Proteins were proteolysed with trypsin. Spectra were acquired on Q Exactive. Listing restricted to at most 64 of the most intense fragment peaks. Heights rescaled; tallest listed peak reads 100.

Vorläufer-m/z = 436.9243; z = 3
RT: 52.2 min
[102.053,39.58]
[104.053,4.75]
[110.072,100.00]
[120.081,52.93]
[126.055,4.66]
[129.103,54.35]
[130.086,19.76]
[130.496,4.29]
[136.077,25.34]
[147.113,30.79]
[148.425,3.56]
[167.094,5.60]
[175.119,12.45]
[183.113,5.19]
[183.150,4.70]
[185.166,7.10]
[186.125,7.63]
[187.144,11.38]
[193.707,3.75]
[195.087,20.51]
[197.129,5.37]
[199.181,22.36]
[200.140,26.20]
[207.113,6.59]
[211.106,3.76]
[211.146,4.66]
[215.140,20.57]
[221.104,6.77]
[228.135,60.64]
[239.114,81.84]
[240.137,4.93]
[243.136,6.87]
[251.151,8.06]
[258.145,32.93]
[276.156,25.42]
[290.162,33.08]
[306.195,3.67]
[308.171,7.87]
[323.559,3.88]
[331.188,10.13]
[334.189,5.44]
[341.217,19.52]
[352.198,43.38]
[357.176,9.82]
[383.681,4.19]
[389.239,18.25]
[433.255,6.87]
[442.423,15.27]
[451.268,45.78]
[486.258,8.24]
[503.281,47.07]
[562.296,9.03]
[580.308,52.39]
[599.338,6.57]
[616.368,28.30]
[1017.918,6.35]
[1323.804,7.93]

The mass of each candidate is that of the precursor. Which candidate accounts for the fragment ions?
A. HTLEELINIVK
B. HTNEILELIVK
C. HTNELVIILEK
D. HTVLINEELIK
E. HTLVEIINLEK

E fits best. Looking at matched b and y ions, we get 3 for A, 2 for B, 4 for C, 4 for D and 9 for E.

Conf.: 0.99
Assignments: imm. H (110.072), b2 (239.114), IN internal (228.135), y1-H2O (129.103), b5 (580.308), y4 (503.281), b4 (451.268), b3 (352.198), y2-H2O (258.145), y1 (147.113), y5 (616.368), IN-CO internal (200.140), y2 (276.156), TL internal (215.140), y1-NH3 (130.086), IIN internal (341.217), y3 (389.239), TL-CO internal (187.144), NLE internal (357.176), b5-H2O (562.296), y4-NH3 (486.258), EI internal (243.136), b4-H2O (433.255), b2-H2O (221.104), y5-NH3 (599.338), b3-H2O (334.189), TL-H2O internal (197.129)